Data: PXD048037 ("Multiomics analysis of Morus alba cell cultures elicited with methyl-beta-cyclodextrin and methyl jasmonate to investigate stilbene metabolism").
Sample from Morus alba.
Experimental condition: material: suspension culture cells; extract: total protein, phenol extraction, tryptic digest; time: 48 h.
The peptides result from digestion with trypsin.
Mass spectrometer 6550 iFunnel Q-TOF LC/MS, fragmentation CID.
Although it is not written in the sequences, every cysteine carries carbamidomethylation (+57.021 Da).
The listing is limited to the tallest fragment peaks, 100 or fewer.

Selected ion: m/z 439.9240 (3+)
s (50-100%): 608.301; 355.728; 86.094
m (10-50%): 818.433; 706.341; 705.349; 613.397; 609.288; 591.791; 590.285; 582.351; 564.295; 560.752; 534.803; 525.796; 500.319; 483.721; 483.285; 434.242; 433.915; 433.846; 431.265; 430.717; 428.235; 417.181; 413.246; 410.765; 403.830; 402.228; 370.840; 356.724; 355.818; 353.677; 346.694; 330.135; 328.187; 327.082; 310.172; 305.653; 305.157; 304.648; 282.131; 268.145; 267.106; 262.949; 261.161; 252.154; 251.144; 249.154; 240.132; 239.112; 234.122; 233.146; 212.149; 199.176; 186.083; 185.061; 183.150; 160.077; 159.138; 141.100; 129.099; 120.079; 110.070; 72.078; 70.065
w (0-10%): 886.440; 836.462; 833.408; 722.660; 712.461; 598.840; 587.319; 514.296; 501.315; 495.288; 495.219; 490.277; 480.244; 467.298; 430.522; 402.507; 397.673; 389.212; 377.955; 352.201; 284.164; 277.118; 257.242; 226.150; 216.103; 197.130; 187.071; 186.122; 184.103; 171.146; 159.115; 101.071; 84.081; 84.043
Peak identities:
m/z 500.319: y4
m/z 613.397: y5 +L
m/z 355.728: y6 2+ +P
m/z 413.246: y7 2+ +D
m/z 251.144: b2 +LH
m/z 608.301: b5 +EID
m/z 304.648: b5 2+
m/z 705.349: b6 +P
m/z 818.433: b7 +L
m/z 483.285: y4-NH3
m/z 525.796: y9-NH3 2+
m/z 590.285: b5-H2O
m/z 352.201: a3
m/z 433.915: precursor-H2O 3+
m/z 434.242: precursor-NH3 3+
m/z 70.065: imm P
m/z 84.043: imm E-H2O
m/z 84.081: imm K-NH3
m/z 86.094: imm L/I
m/z 101.071: imm Q
m/z 110.070: imm H
Sequence: LHEIDPLQKPK (90%)
Formula: C60H100N16O17 | Theoretical neutral mass: 1316.7452 Da | Bond coverage: 5 of 10 | Precursor neutral mass: 1316.750 Da | Residues whose order the peaks leave open: L1-H2, E3-I4, Q8-K11